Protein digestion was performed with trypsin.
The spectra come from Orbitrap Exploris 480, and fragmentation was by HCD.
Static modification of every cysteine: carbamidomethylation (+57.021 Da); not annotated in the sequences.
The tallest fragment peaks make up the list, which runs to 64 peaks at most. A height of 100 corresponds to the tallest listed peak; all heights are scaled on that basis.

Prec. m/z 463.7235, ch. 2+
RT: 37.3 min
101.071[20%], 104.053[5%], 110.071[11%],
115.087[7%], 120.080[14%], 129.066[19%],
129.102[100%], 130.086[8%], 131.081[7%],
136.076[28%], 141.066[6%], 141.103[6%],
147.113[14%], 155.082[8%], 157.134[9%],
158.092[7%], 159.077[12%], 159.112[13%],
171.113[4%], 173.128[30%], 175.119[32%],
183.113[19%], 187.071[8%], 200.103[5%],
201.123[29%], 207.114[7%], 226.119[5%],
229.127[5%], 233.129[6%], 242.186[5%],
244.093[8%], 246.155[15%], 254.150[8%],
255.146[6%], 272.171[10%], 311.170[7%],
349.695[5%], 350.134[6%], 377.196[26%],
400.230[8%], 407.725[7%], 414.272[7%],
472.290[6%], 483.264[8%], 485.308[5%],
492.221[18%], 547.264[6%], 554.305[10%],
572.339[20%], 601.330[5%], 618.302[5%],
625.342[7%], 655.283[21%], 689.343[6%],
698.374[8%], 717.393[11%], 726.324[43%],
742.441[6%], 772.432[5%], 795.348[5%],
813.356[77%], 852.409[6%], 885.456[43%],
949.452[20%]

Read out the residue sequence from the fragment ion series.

The neutral mass calculated from the precursor m/z 463.7235 and charge 2+ is 925.432 Da.

y series read C-terminus first; origin at water plus a proton (19.018):
y1 175.119: +156.101 = R
y2 246.155: +71.036 = A
y3 377.196: +131.041 = M
y4 492.221: +115.025 = D
y5 655.283: +163.062 = Y
y6 726.324: +71.041 = A
y7 813.356: +87.032 = S
Last y -> MH+ (whole peptide): 113.08 = L/I

The matched peptide reads ISAYDMAR and has a calculated mass of 925.433 Da. Note that the steps do not separate L from I.

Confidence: confident, 99%
Annotated peaks: 104.053 (M immonium); 131.081 (internal SA-CO); 136.076 (Y immonium); 141.066 (internal SA-H2O); 158.092 (y1-NH3); 159.077 (internal SA); 173.128 (a2); 175.119 (y1); 183.113 (b2-H2O); 201.123 (b2); 229.127 (y2-NH3); 246.155 (y2); 254.150 (b3-H2O); 350.134 (internal AYD); 377.196 (y3); 492.221 (y4); 655.283 (y5); 726.324 (y6); 795.348 (y7-H2O); 813.356 (y7)
Likely co-fragmented peptide: AGALKPYAAM[Oxidation]QPR, 3+, precursor 463.92. Ions: 129.066 (b2); 200.103 (b3); 272.171 (y2); 400.230 (y3); 547.264 (y4); 618.302 (y5); 689.343 (y6); 772.432 (b8); 949.452 (y8)